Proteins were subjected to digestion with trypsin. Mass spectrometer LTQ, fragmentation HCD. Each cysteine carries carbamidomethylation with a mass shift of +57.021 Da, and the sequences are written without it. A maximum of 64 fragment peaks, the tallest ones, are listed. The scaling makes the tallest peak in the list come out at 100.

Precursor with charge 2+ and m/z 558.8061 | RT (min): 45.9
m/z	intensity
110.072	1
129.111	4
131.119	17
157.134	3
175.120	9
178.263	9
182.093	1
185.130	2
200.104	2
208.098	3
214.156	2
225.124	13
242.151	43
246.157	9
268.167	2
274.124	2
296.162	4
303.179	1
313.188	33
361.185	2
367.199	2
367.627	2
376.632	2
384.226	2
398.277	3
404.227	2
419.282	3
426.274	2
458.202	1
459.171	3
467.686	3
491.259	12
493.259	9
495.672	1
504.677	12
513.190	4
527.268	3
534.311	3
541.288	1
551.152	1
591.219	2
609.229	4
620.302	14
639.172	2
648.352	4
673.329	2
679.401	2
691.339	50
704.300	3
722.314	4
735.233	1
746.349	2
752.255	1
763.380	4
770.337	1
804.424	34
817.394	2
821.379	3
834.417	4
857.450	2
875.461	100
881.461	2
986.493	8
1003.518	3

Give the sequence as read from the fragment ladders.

Precursor: m/z 558.8061; charge: 2+; neutral mass: 1115.598 Da.

y ladder, read from the C-terminal end, beginning with water plus a proton (19.018):
y1 175.120: +156.102 = R
y2 303.179: +128.059 = Q
y3 404.227: +101.048 = T
y4 491.259: +87.032 = S
y5 620.302: +129.043 = E
y6 691.339: +71.037 = A
y7 804.424: +113.085 = L/I
y8 875.461: +71.037 = A
y9 1003.518: +128.057 = Q
Delta (MH+ - last y): 113.09 = L/I

Start at 1.007 (a proton) and follow the b series from the N-terminus:
b2 242.151: +241.144 = maybe L/I + Q; order not shown
b3 313.188: +71.037 = A
b4 426.274: +113.086 = L/I

The spectrum matches LQAIAESTQR, whose calculated mass is 1115.593 Da. Caveat: nothing in these steps tells L from I.

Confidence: near certain, 99%
Assignments:
m/z 175.12: y1
m/z 303.18: y2
m/z 404.23: y3
m/z 491.26: y4
m/z 620.30: y5
m/z 691.34: y6
m/z 804.42: y7
m/z 875.46: y8
m/z 1003.52: y9
m/z 242.15: b2
m/z 313.19: b3
m/z 426.27: b4
m/z 673.33: y6-H2O
m/z 857.45: y8-H2O
m/z 986.49: y9-NH3
m/z 493.26: y9-H2O++
m/z 225.12: b2-NH3
m/z 296.16: b3-NH3
m/z 214.16: a2
m/z 398.28: a4
m/z 157.13: internal AI-CO
m/z 185.13: internal AI
m/z 200.10: internal QA
m/z 384.23: internal QAIA